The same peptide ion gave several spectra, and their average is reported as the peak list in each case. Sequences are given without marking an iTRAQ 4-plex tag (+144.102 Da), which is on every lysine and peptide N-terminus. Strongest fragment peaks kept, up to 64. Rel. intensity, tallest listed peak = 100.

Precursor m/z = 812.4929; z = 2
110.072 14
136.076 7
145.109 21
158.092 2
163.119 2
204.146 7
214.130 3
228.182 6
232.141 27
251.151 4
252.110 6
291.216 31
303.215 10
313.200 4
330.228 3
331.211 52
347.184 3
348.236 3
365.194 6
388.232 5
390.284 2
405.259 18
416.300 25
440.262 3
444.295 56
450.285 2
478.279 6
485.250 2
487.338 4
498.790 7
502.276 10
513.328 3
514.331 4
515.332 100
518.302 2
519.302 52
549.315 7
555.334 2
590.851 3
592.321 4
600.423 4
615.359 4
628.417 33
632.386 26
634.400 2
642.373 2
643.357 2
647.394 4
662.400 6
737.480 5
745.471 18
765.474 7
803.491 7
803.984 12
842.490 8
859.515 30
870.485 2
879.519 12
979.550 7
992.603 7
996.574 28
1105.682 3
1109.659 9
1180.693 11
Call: SVIALHNLINNK [near certain]
PTMs: only the fixed ones; Molecular formula: C67[13C]6H126N20[15N]2O19; Theoretical neutral mass: 1622.9712 Da; Share of listed intensity explained: 91%; Order not fixed by the main ion series: none
Fragment annotation:
m/z 291.216: y1 +K
m/z 405.259: y2 +N
m/z 519.302: y3 +N
m/z 632.386: y4 +I
m/z 745.471: y5 +L
m/z 859.515: y6 +N
m/z 996.574: y7 +H
m/z 498.790: y7^2
m/z 1109.659: y8 +L
m/z 555.334: y8^2
m/z 1180.693: y9 +A
m/z 590.851: y9^2
m/z 647.394: y10^2 +I
m/z 232.141: b1 +S
m/z 331.211: b2 +V
m/z 444.295: b3 +I
m/z 515.332: b4 +A
m/z 628.417: b5 +L
m/z 765.474: b6 +H
m/z 879.519: b7 +N
m/z 440.262: b7^2
m/z 992.603: b8 +L
m/z 1105.682: b9 +I
m/z 388.232: y2-NH3
m/z 502.276: y3-NH3
m/z 615.359: y4-NH3
m/z 842.490: y6-NH3
m/z 979.550: y7-NH3
m/z 313.200: b2-H2O
m/z 204.146: a1
m/z 303.215: a2
m/z 416.300: a3
m/z 487.338: a4
m/z 600.423: a5
m/z 737.480: a6
m/z 803.491: precursor-H2O^2
m/z 803.984: precursor-NH3^2
m/z 251.151: int. LH
m/z 252.110: int. HN
m/z 365.194: int. LHN
m/z 478.279: int. LHNL
m/z 110.072: imm. H
m/z 145.109: whole tag

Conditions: Sample source (organism): Plasmodium falciparum. The data were collected using HCD fragmentation.